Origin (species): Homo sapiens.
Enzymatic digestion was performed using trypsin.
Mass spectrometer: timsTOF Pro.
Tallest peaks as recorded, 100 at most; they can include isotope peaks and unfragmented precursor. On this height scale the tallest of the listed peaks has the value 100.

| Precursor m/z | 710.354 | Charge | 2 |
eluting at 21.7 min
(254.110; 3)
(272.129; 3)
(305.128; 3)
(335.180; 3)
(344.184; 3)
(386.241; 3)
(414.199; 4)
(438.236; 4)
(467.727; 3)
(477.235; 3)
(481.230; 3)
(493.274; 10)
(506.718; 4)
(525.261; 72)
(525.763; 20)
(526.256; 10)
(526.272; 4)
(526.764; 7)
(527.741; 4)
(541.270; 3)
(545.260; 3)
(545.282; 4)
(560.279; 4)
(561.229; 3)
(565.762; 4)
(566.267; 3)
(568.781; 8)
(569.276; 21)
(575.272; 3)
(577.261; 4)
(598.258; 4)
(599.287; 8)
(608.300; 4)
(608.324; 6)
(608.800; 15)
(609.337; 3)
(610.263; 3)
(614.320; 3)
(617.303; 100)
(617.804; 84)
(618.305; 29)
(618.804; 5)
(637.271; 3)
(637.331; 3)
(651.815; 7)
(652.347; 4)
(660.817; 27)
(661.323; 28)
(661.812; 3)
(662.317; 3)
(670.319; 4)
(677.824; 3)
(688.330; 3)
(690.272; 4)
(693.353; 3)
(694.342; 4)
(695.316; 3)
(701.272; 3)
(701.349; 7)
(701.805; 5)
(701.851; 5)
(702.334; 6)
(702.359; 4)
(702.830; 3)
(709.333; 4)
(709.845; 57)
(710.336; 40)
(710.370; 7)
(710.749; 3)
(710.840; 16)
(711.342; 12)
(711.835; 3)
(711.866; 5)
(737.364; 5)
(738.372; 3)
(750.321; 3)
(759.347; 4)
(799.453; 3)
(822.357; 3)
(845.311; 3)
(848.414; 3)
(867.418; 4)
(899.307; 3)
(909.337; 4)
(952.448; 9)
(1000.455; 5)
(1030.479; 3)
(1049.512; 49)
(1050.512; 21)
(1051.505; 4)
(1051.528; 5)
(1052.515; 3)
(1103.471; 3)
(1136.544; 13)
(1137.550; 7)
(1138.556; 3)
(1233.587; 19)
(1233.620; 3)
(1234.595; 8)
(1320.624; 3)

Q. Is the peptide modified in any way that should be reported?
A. No, none to report.

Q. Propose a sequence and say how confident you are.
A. VSPSPSQESLSSSK
Certainty: 99%
Lower-ranked matches: none found

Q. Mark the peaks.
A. 467.727 is y9-H2O(2+), 525.261 is y10(2+), 525.763 is y10(2+) 13C, 568.781 is y11(2+), 608.300 is y12-H2O(2+), 608.324 is y6, 608.800 is y12-NH3(2+), 617.303 is y12(2+), 617.804 is y12(2+) 13C, 618.305 is y12(2+) 13C2, 618.804 is y12(2+) 13C3, 651.815 is y13-H2O(2+), 660.817 is y13(2+), 661.323 is y13(2+) 13C, 701.349 is precursor-H2O(2+), 701.851 is precursor-H2O(2+) 13C, 702.359 is precursor-H2O(2+) 13C2, 737.364 is y7, 738.372 is y7 13C, 848.414 is y8-NH3, 952.448 is y9, 1049.512 is y10, 1050.512 is y10 13C, 1136.544 is y11, 1137.550 is y11 13C, 1138.556 is y11 13C2, 1233.587 is y12, 1234.595 is y12 13C, 1320.624 is y13

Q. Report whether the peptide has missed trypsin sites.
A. Missed cleavages: none.

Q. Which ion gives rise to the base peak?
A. The identity of the m/z 617.303 peak is y12(2+): the last 12 residues (PSPSQESLSSSK), charge 2+.